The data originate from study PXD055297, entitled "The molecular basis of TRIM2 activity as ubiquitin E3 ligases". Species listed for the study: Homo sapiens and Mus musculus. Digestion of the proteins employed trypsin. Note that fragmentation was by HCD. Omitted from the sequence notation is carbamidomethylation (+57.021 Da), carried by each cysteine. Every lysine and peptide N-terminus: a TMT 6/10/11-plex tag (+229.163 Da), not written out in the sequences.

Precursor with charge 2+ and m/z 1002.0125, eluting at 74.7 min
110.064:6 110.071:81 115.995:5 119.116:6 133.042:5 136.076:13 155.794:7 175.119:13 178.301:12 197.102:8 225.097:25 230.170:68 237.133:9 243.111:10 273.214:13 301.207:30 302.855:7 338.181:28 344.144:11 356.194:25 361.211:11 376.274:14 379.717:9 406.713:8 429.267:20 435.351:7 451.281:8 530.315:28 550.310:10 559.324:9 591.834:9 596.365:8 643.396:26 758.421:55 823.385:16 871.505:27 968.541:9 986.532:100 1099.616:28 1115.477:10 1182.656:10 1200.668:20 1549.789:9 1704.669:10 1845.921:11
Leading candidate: AQTIDLDLTTSCVHSI [0.90]
PTMs: only the fixed ones
Molecular formula: C82[13C]4H144N21[15N]O30S
Monoisotopic mass: 2002.0244 Da
Mass error: -7.0 ppm
Share of listed intensity explained: 72%
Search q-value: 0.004
Species: Mus musculus
Observed mass: 2002.010 Da
Residues whose order the peaks leave open: T10-V13, H14-I16
Marked peaks: {"110.071": "imm. H", "133.042": "imm. C(cam)", "197.102": "internal HS-CO", "225.097": "internal HS", "230.170": "cleaved tag", "237.133": "internal VH", "273.214": "a1", "301.207": "b1", "338.181": "y3-H2O", "344.144": "internal DLD", "356.194": "y3", "429.267": "b2", "530.315": "b3", "643.396": "b4", "758.421": "b5", "871.505": "b6", "986.532": "b7", "1099.616": "b8", "1182.656": "b9-H2O", "1200.668": "b9"}